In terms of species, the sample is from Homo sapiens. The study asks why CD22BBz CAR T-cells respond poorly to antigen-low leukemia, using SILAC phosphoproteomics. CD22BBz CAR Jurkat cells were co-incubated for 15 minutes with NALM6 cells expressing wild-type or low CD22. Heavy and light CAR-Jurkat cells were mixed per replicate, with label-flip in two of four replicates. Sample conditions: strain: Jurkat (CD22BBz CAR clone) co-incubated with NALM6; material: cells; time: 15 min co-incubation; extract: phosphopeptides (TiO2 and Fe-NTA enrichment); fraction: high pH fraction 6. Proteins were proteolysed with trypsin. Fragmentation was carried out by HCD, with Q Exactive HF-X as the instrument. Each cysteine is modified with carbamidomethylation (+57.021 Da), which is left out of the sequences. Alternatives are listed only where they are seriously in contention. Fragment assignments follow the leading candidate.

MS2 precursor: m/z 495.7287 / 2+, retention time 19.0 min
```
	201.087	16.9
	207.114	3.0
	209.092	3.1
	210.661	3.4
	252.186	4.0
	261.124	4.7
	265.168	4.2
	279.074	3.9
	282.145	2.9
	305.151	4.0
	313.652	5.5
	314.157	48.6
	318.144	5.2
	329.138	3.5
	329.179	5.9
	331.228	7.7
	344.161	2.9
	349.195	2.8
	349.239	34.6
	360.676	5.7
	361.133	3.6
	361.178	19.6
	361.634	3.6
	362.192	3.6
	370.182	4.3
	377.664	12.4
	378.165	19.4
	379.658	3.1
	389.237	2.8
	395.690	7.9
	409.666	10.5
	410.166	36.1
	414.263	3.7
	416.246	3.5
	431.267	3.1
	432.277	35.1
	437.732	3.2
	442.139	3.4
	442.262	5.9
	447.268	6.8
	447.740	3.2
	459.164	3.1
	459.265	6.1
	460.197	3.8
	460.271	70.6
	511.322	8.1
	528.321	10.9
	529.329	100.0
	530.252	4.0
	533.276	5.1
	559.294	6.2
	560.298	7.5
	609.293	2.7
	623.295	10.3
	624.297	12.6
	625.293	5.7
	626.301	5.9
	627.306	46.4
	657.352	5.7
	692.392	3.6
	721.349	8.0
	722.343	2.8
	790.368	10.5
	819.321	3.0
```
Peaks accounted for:
252.186  y2 +TK(+4.03)
349.239  y3 +P
530.252  y4 +T(+79.97)
627.306  y5 +P
314.157  y5^2
790.368  y6 +Y
395.690  y6^2
201.087  b2 +EA
331.228  y3-H2O
432.277  y4-H3PO4
529.329  y5-H3PO4
609.293  y5-H2O
265.168  y5-H3PO4^2
305.151  y5-H2O^2
692.392  y6-H3PO4
261.124  YP internal
279.074  PT(+79.97) internal
442.139  YPT(+79.97) internal
Hits:
1. EAYPT(+79.97)PTK(+4.03) [0.99]
Elemental formula: C41H60[2H]4N9O17P | Bonds covered: 5 of 7 | Protein match: Oxysterol-binding protein-related protein 8 (OSBPL8, Q9BZF1) | Residues: 50-57 | Species: Homo sapiens | Stretches of unproven order: E1-A2, T7-K8